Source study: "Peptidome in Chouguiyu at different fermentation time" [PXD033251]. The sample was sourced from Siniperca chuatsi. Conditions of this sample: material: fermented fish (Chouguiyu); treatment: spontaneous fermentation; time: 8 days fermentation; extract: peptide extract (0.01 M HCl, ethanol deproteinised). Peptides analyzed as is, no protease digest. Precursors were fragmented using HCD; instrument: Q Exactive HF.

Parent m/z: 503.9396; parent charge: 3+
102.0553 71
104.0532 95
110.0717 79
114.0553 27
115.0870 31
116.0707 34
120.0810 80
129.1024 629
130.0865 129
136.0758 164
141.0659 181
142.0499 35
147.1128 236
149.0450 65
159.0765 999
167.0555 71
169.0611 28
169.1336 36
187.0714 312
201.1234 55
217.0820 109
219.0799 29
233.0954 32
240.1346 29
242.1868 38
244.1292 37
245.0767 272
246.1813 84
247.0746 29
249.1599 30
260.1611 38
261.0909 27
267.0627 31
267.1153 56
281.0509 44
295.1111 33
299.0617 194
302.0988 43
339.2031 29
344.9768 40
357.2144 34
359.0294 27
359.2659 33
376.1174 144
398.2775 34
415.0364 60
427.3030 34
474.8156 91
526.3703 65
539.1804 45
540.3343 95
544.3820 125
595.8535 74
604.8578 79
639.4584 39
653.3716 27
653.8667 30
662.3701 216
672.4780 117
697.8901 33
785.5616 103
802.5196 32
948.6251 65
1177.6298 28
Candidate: DADEMYLKGKLVK (99%)
Modified residues: none; Monoisotopic mass: 1508.7909 Da; Precursor mass error: +4.0 ppm; Explained intensity: 75%; Cleavages seen: 11 of 12; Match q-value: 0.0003; Order not shown by the fragments: G9-K10
Assigned peaks: [(102.06, "E immonium"), (104.05, "M immonium"), (129.10, "y1-H2O"), (130.09, "y1-NH3"), (136.08, "Y immonium"), (147.11, "y1"), (159.08, "a2"), (169.06, "b2-H2O"), (187.07, "b2"), (217.08, "internal DE-CO"), (233.10, "internal EM-CO"), (242.19, "internal LK"), (245.08, "internal DE"), (246.18, "y2"), (261.09, "internal EM"), (267.12, "internal MY-CO"), (295.11, "internal MY"), (302.10, "b3"), (359.27, "y3"), (376.12, "internal DEM"), (398.28, "internal GKLV"), (427.30, "internal LKGK"), (474.82, "y8²⁺"), (539.18, "internal DEMY"), (540.33, "y9²⁺"), (544.38, "y5"), (595.85, "y10-H2O²⁺"), (604.86, "y10²⁺"), (653.37, "y11-H2O²⁺"), (662.37, "y11²⁺"), (672.48, "y6"), (697.89, "y12²⁺"), (785.56, "y7"), (948.63, "y8")]